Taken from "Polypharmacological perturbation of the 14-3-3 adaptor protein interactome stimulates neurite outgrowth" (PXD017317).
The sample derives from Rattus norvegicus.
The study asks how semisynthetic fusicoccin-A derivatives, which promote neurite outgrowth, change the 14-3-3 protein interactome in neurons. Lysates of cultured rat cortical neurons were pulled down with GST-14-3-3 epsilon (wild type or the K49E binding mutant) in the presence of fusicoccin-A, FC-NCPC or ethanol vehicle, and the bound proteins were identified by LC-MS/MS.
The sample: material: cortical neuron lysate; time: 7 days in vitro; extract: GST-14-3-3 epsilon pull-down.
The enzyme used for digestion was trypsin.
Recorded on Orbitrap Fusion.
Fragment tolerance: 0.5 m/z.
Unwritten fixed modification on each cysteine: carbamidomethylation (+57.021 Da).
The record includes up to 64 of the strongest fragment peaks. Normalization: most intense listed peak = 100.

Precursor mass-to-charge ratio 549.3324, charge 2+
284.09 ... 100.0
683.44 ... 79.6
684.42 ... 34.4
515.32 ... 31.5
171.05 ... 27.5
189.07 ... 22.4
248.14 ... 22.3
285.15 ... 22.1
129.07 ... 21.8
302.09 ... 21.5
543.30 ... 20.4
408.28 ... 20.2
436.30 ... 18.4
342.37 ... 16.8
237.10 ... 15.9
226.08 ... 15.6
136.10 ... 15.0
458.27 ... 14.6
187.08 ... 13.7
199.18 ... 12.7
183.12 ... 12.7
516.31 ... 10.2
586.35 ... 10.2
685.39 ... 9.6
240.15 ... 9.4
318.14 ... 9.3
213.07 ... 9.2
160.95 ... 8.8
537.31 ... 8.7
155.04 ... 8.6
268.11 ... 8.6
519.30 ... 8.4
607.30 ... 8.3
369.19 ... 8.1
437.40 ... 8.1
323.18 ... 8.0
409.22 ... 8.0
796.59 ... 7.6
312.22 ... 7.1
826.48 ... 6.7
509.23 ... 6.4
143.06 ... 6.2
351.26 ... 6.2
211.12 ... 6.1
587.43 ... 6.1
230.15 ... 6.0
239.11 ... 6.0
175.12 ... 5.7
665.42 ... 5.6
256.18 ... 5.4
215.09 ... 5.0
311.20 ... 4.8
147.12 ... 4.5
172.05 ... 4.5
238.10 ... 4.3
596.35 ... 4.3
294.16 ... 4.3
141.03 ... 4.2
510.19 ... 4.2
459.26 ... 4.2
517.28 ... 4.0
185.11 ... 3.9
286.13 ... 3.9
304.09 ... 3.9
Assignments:
m/z 147.12: y1 +K
m/z 248.14: y2 +T
m/z 458.27: y4 +PI
m/z 515.32: y5 +G
m/z 586.35: y6 +A
m/z 683.44: y7 +P
m/z 342.37: y7++
m/z 796.59: y8 +I
m/z 189.07: b2 +ST
m/z 302.09: b3 +L
m/z 129.07: y1-H2O
m/z 230.15: y2-H2O
m/z 665.42: y7-H2O
m/z 171.05: b2-H2O
m/z 284.09: b3-H2O
m/z 459.26: y4 isotope
m/z 516.31: y5 isotope
m/z 684.42: y7 isotope
Assignment: STLIPAGPITK
P(correct): 99%
Calculated monoisotopic mass: 1096.6492 Da; Mass error: +0.9 ppm; Cleavages seen: 8 of 10; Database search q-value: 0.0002; Neutral mass: 1096.650 Da; Residues the ladder does not order: S1-T2, P8-I9